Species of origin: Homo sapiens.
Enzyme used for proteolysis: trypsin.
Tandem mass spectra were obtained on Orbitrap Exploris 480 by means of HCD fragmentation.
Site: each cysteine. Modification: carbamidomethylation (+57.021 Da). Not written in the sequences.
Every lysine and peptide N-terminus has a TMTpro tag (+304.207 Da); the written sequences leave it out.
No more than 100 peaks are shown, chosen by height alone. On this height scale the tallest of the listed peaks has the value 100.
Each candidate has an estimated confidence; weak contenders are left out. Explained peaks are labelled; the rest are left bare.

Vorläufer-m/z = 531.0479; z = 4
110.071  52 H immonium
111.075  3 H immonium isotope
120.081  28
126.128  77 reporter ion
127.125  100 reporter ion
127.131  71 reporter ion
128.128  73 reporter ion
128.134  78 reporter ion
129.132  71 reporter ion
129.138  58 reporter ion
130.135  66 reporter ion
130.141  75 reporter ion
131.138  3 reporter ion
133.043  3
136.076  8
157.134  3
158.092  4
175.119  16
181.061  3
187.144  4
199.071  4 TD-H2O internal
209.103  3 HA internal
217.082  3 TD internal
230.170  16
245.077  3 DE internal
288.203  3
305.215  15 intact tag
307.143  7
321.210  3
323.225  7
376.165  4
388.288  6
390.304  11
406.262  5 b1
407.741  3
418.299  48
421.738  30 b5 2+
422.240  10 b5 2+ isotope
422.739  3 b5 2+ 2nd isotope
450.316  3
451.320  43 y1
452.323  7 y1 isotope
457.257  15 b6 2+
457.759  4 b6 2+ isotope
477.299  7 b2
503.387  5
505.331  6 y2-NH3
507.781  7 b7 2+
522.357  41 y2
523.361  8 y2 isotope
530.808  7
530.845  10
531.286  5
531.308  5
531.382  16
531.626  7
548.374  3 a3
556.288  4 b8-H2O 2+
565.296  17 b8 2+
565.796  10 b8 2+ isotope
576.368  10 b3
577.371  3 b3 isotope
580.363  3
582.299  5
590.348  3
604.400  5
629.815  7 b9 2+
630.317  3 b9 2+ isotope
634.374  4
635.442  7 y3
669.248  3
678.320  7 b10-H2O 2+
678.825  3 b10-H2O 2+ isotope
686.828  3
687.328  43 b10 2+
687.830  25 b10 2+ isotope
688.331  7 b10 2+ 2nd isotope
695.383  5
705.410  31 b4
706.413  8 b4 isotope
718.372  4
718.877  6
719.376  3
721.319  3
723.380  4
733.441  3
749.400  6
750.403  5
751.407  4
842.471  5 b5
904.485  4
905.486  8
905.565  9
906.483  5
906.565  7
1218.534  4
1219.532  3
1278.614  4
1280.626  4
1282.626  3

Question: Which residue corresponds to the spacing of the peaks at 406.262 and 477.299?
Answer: It works out to 71.037, which fits alanine (A) (residue mass 71.037).

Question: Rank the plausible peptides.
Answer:
* TAVEHATDEDILAK 99%

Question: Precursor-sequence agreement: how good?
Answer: Calculated m/z 531.0475 implies an error of +0.7 ppm.